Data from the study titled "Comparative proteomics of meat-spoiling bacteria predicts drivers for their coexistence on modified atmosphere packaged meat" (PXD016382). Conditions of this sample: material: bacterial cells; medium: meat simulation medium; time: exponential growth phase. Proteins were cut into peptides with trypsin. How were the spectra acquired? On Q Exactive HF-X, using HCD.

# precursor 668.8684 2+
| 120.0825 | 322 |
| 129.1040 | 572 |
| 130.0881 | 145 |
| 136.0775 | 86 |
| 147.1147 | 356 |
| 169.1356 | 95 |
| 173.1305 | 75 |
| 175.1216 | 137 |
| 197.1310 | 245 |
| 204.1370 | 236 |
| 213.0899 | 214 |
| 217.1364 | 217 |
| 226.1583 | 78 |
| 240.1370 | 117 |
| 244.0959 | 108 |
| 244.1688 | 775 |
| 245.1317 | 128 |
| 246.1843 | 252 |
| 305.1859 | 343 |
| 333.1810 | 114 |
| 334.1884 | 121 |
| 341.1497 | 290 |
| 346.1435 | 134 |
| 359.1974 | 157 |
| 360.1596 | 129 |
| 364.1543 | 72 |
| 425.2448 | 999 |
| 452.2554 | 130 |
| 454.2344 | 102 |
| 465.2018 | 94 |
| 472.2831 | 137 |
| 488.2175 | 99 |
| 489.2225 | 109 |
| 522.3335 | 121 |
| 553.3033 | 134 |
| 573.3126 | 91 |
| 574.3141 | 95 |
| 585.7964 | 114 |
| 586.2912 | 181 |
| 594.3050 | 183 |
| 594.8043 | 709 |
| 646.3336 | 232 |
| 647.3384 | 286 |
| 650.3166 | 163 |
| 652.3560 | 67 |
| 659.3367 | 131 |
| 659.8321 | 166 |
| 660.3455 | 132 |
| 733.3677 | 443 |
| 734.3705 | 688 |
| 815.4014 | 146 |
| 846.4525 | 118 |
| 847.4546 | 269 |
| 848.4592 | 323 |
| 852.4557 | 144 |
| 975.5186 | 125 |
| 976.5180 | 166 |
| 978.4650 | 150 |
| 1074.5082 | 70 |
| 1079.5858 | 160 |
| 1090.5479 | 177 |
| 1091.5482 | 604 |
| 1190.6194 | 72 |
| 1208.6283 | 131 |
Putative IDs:
* KENINTDYIVK: 99%
Formula: C59H97N15O20
Calculated monoisotopic mass: 1335.7034 Da
Intensity explained: 22%
Bond coverage: 7 of 10
Measured neutral mass: 1335.722 Da
Stretches of unproven order: N3-I4, N5-D7
Peak assignments: {"y1-H2O": 129.1040, "y1-NH3": 130.0881, "imm. Y": 136.0775, "y1": 147.1147, "b2-H2O": 240.1370, "y2": 246.1843, "y4": 522.3335, "b7": 815.4014, "y7": 852.4557, "b8": 978.4650, "y9": 1079.5858, "b9": 1091.5482, "b10": 1190.6194, "y10": 1208.6283}
Probable co-eluting peptide: FPDQLSGGQTQR [z=2] - y1 175.1216, b2 245.1317, b3 360.1596, b4 488.2175, y6 646.3336, y7 733.3677, y8 846.4525